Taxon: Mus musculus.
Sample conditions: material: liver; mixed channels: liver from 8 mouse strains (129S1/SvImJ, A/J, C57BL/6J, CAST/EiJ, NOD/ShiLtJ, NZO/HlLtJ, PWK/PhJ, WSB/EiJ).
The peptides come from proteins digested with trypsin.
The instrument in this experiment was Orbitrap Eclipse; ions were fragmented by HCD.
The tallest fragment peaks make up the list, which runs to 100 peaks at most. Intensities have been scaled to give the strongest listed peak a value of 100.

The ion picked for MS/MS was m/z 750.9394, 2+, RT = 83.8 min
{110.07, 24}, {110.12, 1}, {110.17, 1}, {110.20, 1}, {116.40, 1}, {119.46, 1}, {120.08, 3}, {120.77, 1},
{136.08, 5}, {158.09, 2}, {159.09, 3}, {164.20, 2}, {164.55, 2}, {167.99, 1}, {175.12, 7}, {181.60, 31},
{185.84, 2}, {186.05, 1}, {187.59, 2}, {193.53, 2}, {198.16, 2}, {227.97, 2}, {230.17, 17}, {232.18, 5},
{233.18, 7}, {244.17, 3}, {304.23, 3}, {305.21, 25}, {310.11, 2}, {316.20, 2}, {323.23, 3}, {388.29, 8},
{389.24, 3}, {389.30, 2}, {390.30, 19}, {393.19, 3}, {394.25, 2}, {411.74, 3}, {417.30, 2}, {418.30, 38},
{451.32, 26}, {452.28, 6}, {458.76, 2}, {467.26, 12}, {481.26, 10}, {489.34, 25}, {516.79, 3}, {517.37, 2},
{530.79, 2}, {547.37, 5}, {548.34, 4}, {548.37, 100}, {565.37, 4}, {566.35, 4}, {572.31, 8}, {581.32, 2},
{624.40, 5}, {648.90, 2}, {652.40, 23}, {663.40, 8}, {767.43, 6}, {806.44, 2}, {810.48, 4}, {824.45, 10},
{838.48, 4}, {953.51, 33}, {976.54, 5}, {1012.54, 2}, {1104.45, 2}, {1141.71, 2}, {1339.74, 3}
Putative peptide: (+304.21)-IAYWDPK(+304.21)
Probability correct: 99%
Mods: a TMTpro tag on the N-terminus and a TMTpro tag on K7 | Monoisotopic mass: 1499.8633 Da | Explained intensity: 56% | Bond coverage: 6 of 6 | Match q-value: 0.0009 | From protein: Alpha-tocopherol transfer protein (Ttpa, Q8BWP5) | Location: 119-125 | Taxon: Mus musculus | Precursor neutral mass: 1499.864 Da | Order taken from the database: none
Fragment assignments:
451.32  y1
548.37  y2
663.40  y3
1012.54  y5
418.30  b1
489.34  b2
652.40  b3
838.48  b4
953.51  b5
390.30  a1
624.40  a3
810.48  a4
136.08  Y immonium
159.09  W immonium
305.21  whole tag